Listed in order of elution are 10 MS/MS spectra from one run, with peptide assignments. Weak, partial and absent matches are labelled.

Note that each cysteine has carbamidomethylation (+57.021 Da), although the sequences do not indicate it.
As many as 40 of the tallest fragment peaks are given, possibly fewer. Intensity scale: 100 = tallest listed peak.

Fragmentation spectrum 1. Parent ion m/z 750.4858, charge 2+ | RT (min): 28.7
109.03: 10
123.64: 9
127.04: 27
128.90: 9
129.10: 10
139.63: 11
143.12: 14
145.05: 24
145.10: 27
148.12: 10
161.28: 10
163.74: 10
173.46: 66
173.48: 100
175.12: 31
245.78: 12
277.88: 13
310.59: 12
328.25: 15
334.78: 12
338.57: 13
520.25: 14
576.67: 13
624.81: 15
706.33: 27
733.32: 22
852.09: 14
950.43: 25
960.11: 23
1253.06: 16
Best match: no confident match

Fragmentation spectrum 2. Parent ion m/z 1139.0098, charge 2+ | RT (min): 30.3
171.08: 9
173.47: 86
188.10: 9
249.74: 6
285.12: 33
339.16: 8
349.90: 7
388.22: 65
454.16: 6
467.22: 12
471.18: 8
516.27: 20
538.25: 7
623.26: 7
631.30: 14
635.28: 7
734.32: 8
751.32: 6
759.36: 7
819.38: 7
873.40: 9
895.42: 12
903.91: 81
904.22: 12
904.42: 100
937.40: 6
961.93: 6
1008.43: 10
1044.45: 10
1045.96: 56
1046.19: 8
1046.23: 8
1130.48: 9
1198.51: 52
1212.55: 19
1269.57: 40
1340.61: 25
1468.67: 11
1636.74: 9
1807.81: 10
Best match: no peptide assigned

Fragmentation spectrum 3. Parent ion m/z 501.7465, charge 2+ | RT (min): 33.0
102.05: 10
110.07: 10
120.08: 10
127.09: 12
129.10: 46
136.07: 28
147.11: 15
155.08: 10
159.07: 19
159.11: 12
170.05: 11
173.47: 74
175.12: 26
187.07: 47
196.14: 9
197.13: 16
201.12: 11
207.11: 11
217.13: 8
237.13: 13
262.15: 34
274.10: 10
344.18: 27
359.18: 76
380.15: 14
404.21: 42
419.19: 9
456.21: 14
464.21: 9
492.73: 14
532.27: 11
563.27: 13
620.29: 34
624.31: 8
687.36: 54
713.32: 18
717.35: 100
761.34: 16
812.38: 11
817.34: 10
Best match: GEVPGVSDSR - secure, 98%
Precursor error: +0.7 ppm
Intensity explained: 47%
Residues whose order the peaks leave open: G1-E2, S7-D8
Assignments: [(102.05, "imm E"), (127.09, "internal-PG-CO"), (155.08, "internal-PG"), (159.07, "a2"), (175.12, "y1"), (187.07, "b2"), (197.13, "internal-VP"), (262.15, "y2"), (359.18, "y7(2+)"), (456.21, "internal-PGVSD"), (464.21, "y4"), (492.73, "prec-H2O(2+)"), (563.27, "y5"), (620.29, "y6"), (717.35, "y7")]

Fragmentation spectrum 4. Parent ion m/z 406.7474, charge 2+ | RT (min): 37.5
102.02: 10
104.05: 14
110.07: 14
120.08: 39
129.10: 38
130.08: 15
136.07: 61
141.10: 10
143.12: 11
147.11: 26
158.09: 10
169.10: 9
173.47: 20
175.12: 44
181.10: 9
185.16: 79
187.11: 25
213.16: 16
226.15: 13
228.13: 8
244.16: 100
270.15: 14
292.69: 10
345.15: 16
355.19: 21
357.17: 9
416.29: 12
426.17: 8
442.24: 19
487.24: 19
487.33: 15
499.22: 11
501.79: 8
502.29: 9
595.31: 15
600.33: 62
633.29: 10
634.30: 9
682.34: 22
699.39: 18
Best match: LVINEPK - probable, 95%
Precursor error: -0.1 ppm
Intensity explained: 48%
Residues whose order the peaks leave open: N4-E5
Assignments: [(129.10, "y1-H2O"), (130.08, "y1-NH3"), (147.11, "y1"), (185.16, "a2"), (213.16, "b2"), (226.15, "y2-H2O"), (228.13, "internal-IN"), (244.16, "y2"), (355.19, "y3-H2O"), (357.17, "internal-INE"), (487.24, "y4"), (600.33, "y5"), (699.39, "y6")]

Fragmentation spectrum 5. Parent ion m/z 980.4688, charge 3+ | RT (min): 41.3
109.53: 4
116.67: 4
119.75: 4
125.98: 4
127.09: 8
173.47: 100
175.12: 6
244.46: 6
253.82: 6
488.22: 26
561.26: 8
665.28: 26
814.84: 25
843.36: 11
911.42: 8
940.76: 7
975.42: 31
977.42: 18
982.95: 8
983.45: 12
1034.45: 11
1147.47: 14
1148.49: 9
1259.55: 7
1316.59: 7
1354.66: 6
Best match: none found

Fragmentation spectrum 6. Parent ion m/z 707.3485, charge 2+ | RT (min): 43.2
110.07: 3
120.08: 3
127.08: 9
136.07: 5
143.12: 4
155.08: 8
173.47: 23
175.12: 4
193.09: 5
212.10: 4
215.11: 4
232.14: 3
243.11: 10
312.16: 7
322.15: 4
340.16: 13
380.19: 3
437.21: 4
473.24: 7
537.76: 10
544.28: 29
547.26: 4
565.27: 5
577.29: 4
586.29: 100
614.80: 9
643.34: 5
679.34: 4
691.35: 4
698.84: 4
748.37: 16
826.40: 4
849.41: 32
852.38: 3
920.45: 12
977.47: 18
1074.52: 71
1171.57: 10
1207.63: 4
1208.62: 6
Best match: QNPPPSRYPSDR - uncertain, 60%; alternatively anything else - uncertain, 40%
Assignments: [(136.07, "imm Y"), (175.12, "y1"), (212.10, "internal-NP"), (215.11, "a2"), (243.11, "b2"), (312.16, "a3"), (322.15, "b3-H2O"), (340.16, "b3"), (437.21, "b4"), (537.76, "y9(2+)"), (577.29, "y10-H2O(2+)"), (586.29, "y10(2+)"), (977.47, "y8"), (1074.52, "y9"), (1171.57, "y10")]

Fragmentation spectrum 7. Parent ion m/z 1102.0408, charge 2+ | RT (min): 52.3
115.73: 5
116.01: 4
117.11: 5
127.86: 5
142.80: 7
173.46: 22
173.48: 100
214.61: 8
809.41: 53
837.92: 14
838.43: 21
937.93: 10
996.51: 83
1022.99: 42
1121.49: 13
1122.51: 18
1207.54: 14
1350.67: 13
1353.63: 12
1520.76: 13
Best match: none found

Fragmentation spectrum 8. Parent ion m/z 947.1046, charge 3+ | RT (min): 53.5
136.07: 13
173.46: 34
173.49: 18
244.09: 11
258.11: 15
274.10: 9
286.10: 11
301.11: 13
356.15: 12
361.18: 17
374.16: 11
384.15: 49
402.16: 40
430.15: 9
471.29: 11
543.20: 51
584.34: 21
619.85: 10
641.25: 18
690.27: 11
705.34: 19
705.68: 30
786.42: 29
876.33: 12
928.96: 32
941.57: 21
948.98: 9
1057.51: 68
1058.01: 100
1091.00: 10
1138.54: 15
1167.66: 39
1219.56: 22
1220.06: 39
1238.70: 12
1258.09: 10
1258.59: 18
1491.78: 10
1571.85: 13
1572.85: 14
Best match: unidentified

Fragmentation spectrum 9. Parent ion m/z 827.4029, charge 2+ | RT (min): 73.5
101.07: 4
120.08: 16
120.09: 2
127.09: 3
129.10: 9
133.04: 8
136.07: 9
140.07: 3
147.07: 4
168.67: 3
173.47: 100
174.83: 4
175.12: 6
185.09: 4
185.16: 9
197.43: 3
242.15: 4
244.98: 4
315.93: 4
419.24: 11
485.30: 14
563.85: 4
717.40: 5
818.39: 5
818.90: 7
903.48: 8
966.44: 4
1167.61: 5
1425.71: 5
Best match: QTEQTYWQAVPFR - favoured, 80%; alternatively anything else - outside chance, 20%
Assignments: [(101.07, "a1"), (120.08, "imm F"), (136.07, "imm Y"), (175.12, "y1"), (419.24, "y3"), (717.40, "y6"), (818.39, "prec-H2O(2+)"), (818.90, "prec-NH3(2+)"), (903.48, "y7")]

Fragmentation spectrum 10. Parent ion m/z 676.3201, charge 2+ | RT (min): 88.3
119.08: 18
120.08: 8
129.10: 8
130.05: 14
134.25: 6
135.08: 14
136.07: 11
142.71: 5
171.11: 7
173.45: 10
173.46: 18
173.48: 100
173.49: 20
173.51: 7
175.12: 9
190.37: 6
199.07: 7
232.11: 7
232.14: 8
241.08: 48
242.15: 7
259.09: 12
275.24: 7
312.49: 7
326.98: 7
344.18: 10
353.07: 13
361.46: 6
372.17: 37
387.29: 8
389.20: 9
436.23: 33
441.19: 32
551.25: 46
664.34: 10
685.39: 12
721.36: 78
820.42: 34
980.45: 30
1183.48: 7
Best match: unknown

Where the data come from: Sampled organism(s): Labeo rohita. Conditions of this sample: material: intestine tissue; treatment: vehicle (PBS injection); time: 48 hours post infection. Protease: trypsin. Spectra were acquired by HCD fragmentation; the instrument was Orbitrap Fusion.